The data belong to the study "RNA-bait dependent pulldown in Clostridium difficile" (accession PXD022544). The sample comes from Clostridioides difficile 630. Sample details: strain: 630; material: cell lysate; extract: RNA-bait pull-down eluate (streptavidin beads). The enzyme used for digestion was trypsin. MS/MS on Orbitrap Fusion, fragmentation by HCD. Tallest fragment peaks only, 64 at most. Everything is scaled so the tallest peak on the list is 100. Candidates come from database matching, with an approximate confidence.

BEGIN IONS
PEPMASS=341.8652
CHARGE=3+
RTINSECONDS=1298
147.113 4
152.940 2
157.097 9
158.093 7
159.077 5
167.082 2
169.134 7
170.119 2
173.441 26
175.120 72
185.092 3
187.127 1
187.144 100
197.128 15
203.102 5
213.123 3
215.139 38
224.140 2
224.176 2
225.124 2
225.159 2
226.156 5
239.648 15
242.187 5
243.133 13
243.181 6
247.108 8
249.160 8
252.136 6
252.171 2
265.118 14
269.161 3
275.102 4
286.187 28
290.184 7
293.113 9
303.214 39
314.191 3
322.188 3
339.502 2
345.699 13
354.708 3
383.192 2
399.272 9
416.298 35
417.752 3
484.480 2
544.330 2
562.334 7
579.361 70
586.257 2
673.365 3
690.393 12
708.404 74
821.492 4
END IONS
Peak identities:
m/z 175.120: y1 +R
m/z 303.214: y2 +K
m/z 416.298: y3 +I
m/z 579.361: y4 +Y
m/z 290.184: y4^2
m/z 708.404: y5 +E
m/z 354.708: y5^2
m/z 821.492: y6 +L
m/z 203.102: b2 +TT
m/z 158.093: y1-17
m/z 286.187: y2-17
m/z 399.272: y3-17
m/z 562.334: y4-17
m/z 690.393: y5-18
m/z 345.699: y5-18^2
m/z 185.092: b2-18
m/z 187.144: int(TL-28)
m/z 197.128: int(TL-18)
m/z 215.139: int(TL)
m/z 225.124: int(LE-18)
m/z 242.187: int(IK)
m/z 243.133: int(LE)
m/z 265.118: int(EY-28)
m/z 275.102: int(EY-18)
m/z 293.113: int(EY)
Candidate sequences:
#1 TTLEYIKR, 0.99
Mods: none
Calculated mass: 1022.5760 Da
Cleavages seen: 6 of 7
Protein's organism: Clostridioides difficile
Precursor neutral mass: 1022.574 Da